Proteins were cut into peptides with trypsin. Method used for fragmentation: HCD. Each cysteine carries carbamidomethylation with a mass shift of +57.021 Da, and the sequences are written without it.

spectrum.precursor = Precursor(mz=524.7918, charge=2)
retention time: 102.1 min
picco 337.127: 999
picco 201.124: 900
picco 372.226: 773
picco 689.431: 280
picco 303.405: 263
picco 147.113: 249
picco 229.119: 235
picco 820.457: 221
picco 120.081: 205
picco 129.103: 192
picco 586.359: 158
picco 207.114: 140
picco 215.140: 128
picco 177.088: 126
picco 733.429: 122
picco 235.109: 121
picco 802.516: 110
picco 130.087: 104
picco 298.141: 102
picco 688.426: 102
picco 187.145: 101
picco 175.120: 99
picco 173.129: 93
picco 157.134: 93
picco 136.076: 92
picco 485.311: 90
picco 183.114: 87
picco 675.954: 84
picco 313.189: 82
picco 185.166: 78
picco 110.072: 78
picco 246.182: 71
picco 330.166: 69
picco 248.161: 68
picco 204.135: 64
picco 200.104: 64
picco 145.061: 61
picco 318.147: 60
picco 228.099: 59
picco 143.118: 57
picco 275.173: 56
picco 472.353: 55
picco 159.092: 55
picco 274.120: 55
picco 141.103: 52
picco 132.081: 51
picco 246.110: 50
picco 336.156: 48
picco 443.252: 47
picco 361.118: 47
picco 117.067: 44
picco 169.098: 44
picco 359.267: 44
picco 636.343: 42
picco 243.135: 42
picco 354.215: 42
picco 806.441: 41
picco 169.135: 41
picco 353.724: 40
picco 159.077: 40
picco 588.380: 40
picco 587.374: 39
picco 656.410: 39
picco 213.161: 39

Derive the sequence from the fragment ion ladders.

Neutral mass 1047.569 Da (precursor m/z 524.7918, 2+).

y series, read from the C-terminus, beginning at water plus a proton (19.018):
y1 147.113: +128.095 = K
y2 204.135: +57.022 = G
y3 275.173: +71.038 = A
y4 372.226: +97.053 = P
y5 485.311: +113.085 = L/I
y6 586.359: +101.048 = T
y7 733.429: +147.070 = F
y8 820.457: +87.028 = S
MH+ minus the last y ion: 228.12 = possibly D + L/I, or E + V

These singly charged ions give only part of the sequence: [228.12]SFTLPAGK. Any L could be I.

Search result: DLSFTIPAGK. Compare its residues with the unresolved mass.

The gap of 228.12 is DL, calculated 228.111.
The whole peptide comes to 1047.560 Da, against 1047.569 measured.

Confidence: 99%
Ions assigned: {"201.12": "a2", "372.23": "y4", "147.11": "y1", "229.12": "b2", "820.46": "y8", "120.08": "immonium F", "129.10": "y1-H2O", "586.36": "y6", "207.11": "internal SF-CO", "215.14": "internal TI", "733.43": "y7", "235.11": "internal SF", "130.09": "y1-NH3", "298.14": "b3-H2O", "187.15": "internal TI-CO", "485.31": "y5", "204.14": "y2", "318.15": "internal SFT-H2O", "275.17": "y3", "141.10": "internal PA-CO", "336.16": "internal SFT", "169.10": "internal PA", "354.22": "y4-H2O"}